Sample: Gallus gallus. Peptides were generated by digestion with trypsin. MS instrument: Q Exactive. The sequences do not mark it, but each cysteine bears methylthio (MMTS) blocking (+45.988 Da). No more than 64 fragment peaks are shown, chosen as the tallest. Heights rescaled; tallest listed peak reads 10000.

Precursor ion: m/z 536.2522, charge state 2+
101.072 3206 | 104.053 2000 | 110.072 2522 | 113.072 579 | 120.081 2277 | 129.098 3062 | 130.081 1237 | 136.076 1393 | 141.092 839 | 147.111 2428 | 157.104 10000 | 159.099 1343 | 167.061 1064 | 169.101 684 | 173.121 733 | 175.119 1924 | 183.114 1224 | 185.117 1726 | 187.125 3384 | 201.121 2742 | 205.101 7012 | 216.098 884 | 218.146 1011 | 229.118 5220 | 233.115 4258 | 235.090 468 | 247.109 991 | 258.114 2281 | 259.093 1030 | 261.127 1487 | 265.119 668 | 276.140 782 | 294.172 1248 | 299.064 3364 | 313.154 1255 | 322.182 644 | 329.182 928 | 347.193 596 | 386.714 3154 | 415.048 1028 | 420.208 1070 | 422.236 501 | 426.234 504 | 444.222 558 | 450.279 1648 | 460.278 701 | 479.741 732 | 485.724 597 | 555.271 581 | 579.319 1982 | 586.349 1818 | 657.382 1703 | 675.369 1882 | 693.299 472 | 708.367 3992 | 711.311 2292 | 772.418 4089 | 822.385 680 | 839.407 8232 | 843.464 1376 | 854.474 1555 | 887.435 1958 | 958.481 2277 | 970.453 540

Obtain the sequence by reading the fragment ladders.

Precursor: m/z 536.2522; charge: 2+; neutral mass: 1070.490 Da.

The y-ion series, read from the C-terminus, with a start of 19.018 (water plus a proton):
y1 147.111: +128.093 = K
y3 450.279: +303.168 = a gap (could be F + R, in either order)
y4 579.319: +129.040 = E
y5 708.367: +129.048 = E
y6 839.407: +131.040 = M
y7 970.453: +131.046 = M
What is left from the last y ion to MH+: 101.04 = T

Combined: TMMEE[303.168]K. These steps give only the mass of each gap.

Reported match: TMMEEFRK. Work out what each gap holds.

FR accounts for the 303.168 gap (calc. 303.170).
Total: 1070.489 Da calculated, 1070.490 Da from the precursor.

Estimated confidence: 0.99
Peak annotations: immonium M = 104.053, immonium F = 120.081, y1 = 147.111, a2 = 205.101, y6++ = 420.208, y3 = 450.279, y7++ = 485.724, y4 = 579.319, y5 = 708.367, y6-NH3 = 822.385, y6 = 839.407, y7 = 970.453